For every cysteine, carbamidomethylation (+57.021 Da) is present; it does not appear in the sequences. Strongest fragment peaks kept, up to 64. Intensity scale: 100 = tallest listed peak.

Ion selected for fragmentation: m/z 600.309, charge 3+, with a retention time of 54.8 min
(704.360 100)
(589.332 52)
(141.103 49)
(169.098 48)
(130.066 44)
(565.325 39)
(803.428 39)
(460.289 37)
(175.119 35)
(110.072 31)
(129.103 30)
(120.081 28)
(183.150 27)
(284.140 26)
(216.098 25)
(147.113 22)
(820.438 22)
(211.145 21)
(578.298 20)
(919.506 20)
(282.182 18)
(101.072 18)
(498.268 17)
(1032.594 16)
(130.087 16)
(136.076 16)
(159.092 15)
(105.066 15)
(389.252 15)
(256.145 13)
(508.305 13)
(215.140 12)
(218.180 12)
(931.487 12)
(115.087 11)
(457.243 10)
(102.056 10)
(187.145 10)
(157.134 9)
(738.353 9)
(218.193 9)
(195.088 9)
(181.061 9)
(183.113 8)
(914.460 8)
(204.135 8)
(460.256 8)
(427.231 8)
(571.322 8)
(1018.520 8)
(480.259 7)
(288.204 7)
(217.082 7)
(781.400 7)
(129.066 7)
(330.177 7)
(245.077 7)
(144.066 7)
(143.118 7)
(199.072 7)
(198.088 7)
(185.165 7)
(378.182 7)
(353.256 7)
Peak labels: 175.119 [y1] | 288.204 [y2] | 389.252 [y3] | 460.289 [y4] | 589.332 [y5] | 704.360 [y6] | 803.428 [y7] | 931.487 [y8] | 1018.520 [y9] | 169.098 [b2] | 498.268 [b4] | 781.400 [b6] | 571.322 [y5-H2O] | 914.460 [y8-NH3] | 457.243 [y8-H2O++] | 480.259 [b4-H2O] | 578.298 [b5-NH3] | 141.103 [a2] | 187.145 [int(TI-CO)] | 198.088 [int(SQ-H2O)] | 215.140 [int(TI)] | 216.098 [int(SQ)] | 217.082 [int(DE-CO)] | 245.077 [int(DE)] | 256.145 [int(PW-CO)] | 284.140 [int(PW)] | 330.177 [int(SK[GG])] | 427.231 [int(PSK[GG])] | 101.072 [Q immonium] | 102.056 [E immonium] | 159.092 [W immonium]
Candidate sequences:
1. APSK[GG]PWSQVDEATIR (confidence 99%)
Modified residues: a diglycine remnant of ubiquitin on K4; Backbone bonds with an ion: 11 of 14; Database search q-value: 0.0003; Protein's organism: Homo sapiens

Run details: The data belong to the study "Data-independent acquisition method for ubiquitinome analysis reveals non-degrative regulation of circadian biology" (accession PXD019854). Biological source: Homo sapiens. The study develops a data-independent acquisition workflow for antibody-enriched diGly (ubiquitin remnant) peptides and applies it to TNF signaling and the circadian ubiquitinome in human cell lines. Conditions of this sample: strain: U2OS; material: cells; treatment: MG132 (proteasome inhibitor); dose: 10 µM; time: 4 h; medium: DMEM with 10% fetal bovine serum; extract: diGly (K-ε-GG) antibody enrichment; fraction: pool P2. Protein cleavage by trypsin. Recorded with HCD fragmentation (instrument: Q Exactive).